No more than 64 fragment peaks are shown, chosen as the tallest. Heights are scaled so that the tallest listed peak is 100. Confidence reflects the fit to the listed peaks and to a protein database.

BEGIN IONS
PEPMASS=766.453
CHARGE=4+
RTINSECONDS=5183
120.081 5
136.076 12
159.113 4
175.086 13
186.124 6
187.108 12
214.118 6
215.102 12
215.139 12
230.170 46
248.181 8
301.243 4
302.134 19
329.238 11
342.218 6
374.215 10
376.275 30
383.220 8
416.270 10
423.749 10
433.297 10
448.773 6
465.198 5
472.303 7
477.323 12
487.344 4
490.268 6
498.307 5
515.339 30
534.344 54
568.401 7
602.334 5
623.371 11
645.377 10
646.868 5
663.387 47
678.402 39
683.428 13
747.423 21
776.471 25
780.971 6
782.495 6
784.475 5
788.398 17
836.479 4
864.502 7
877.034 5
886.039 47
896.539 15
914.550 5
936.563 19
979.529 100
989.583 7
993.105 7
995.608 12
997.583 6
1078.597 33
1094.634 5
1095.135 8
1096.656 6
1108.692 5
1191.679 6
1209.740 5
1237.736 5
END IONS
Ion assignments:
y1 +K[TMT6plex]	376.275
y2 +T	477.323
y3 +G	534.344
y4 +E	663.387
y5 +I	776.471
y7 +NV	989.583
y10^2+ +K[TMT6plex]DV	780.971
y12^2+ +PL	886.039
y13^2+ +T	936.563
y14^2+ +I	993.105
b1 +[TMT6plex]-V	329.238
b2 +S	416.270
b3 +V	515.339
b4 +Y	678.402
b6 +SV	864.502
b7 +D	979.529
b8 +V	1078.597
b9 +I	1191.679
b16^2+	1094.634
y4-18	645.377
y12-18^2+	877.034
b5-18	747.423
a1	301.243
a3	487.344
internal SV-28	159.113
internal VN-28	186.124
internal SV	187.108
internal VN	214.118
internal VD	215.102
internal IT	215.139
internal SVD	302.134
internal YSVD	465.198
internal PLK[TMT6plex]	568.401
internal PLK[TMT6plex]D	683.428
internal PLK[TMT6plex]DV	782.495
internal PLK[TMT6plex]DVN	896.539
immonium Y	136.076
tag ion	230.170
b16^2+ 13C	1095.135
Peptide matches:
* [TMT6plex]-VSVYSVDVITPLK[TMT6plex]DVNVIEGTK[TMT6plex], 0.99
Modified residues: a TMT 6/10/11-plex tag on the N-terminus, a TMT 6/10/11-plex tag on K13 and a TMT 6/10/11-plex tag on K22 | Formula: C131[13C]12H239N28[15N]3O41 | Backbone bonds with an ion: 17 of 21 | Protein's organism: Equus caballus | Measured neutral mass: 3061.783 Da | Order not shown by the fragments: S5-V6, P11-L12, K13-V15

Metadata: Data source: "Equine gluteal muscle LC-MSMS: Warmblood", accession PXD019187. Material from Equus caballus was analysed. Sample conditions: strain: Warmblood; material: gluteus medius muscle; mixed groups: myofibrillar myopathy and control horses in one TMT10 set; extract: RIPA buffer protein extract, tryptic peptides. Enzyme used for proteolysis: trypsin. Instrument used: Q Exactive HF.